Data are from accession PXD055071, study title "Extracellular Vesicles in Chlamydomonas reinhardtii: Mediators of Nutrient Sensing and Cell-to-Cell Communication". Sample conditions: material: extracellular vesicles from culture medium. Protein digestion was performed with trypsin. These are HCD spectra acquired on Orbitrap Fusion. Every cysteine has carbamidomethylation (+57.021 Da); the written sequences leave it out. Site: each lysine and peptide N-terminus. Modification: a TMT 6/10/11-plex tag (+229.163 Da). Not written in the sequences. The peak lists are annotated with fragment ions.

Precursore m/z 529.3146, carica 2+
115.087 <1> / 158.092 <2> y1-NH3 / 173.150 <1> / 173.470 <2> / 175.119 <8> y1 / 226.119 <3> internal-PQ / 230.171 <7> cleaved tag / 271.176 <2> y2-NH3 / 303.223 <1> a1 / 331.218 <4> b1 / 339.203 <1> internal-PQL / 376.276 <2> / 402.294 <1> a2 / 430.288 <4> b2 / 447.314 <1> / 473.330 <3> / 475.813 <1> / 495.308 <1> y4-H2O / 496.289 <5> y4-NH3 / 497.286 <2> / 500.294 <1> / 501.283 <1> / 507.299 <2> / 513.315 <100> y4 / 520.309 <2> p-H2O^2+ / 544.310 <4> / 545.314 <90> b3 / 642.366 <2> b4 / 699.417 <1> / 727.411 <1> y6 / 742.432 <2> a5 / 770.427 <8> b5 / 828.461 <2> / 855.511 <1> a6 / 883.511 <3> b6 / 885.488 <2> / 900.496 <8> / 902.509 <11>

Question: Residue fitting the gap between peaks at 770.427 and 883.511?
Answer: Gap: 113.084 | Match: leucine or isoleucine (L/I) | Residue mass: 113.084

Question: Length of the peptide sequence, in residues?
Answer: 7 residues.

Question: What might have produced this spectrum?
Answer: TVDPQLR, 98%

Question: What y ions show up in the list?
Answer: y1, y4 and y6.

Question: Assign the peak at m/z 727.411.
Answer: m/z 727.411 is labelled y6, which refers to the last 6 residues (VDPQLR), charge 1+.

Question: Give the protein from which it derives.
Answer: Ion transport domain-containing protein (CHLRE_16g655950v5, A0A2K3CT75), residues 1445 to 1451.

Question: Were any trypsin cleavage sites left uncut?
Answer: The peptide contains none.